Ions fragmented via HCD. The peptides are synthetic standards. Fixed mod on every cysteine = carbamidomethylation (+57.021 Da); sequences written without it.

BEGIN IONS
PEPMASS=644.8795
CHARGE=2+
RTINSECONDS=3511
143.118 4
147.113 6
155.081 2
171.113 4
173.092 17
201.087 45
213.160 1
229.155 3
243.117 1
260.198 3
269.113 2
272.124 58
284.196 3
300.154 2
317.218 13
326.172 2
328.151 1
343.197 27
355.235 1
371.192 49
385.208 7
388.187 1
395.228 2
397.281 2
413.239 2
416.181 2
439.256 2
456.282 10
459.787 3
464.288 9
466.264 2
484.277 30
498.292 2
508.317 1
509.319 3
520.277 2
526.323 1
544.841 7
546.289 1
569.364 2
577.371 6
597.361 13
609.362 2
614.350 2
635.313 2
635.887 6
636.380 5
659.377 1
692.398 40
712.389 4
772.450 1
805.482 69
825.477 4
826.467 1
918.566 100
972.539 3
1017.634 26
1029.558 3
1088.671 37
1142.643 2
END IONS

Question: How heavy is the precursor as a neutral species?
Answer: Computed: 1287.744 Da. Method: (m/z − 1.00728) × 2.

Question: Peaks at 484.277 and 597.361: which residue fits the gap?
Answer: gap=113.084; residue=leucine or isoleucine (L/I); residue mass=113.084

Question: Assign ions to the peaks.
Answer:
y8	918.566
y7	805.482
b3	272.124
b4	371.192
b2	201.087
y6	692.398
y10	1088.671
b5	484.277
a4	343.197
y9	1017.634
a2	173.092
y3	317.218
b6	597.361
a5	456.282
y4	464.288
y10^2	544.841
y1	147.113
y5	577.371
internal-AV-28	143.118
b8	825.477
b7	712.389
internal-AV	171.113
b10	1029.558
y8^2	459.787
internal-AVL	284.196
y2	260.198
b9	972.539
y9^2	509.319
a6	569.364
internal-EAV	300.154
internal-EAVL	413.239
b11	1142.643
y11^2	609.362
b5-18	466.264
internal-AVLI	397.281
internal-VL	213.160

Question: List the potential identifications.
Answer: {"AEAVLIDLFGLK": "99%"}